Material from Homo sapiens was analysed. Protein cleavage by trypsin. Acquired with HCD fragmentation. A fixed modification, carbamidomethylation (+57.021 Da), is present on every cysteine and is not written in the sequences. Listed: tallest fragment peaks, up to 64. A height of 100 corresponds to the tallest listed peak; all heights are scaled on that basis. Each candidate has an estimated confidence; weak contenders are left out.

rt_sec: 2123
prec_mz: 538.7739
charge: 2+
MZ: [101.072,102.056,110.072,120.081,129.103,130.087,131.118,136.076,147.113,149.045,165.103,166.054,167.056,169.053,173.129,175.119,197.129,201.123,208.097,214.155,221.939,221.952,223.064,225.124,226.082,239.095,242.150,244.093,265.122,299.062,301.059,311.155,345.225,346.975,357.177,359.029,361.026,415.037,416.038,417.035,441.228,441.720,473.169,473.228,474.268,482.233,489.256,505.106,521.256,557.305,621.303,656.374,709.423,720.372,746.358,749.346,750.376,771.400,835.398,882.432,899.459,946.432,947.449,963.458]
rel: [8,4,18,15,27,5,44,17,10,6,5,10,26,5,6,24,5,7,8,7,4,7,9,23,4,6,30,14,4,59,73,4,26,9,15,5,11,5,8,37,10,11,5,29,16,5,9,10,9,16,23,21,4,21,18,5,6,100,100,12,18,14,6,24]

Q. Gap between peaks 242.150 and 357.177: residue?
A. A difference of 115.027 is observed; it matches aspartate (D), residue mass 115.027.

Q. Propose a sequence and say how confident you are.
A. IQDVM(+15.99)EGLR
Conf.: 0.99

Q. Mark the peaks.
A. imm. Q 101.07, imm. E 102.06, y1 175.12, a2 214.16, b2-NH3 225.12, b2 242.15, y5++ 311.16, y3 345.23, b3 357.18, y8-H2O++ 473.23, y4 474.27, y8++ 482.23, y5-CH4SO 557.31, y5 621.30, y6-CH4SO 656.37, y6 720.37, y7-CH4SO 771.40, y7 835.40, y8-CH4SO 899.46, y8-NH3 946.43, y8 963.46

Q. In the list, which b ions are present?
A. b2 and b3.

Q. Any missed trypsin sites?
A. No missed cleavages.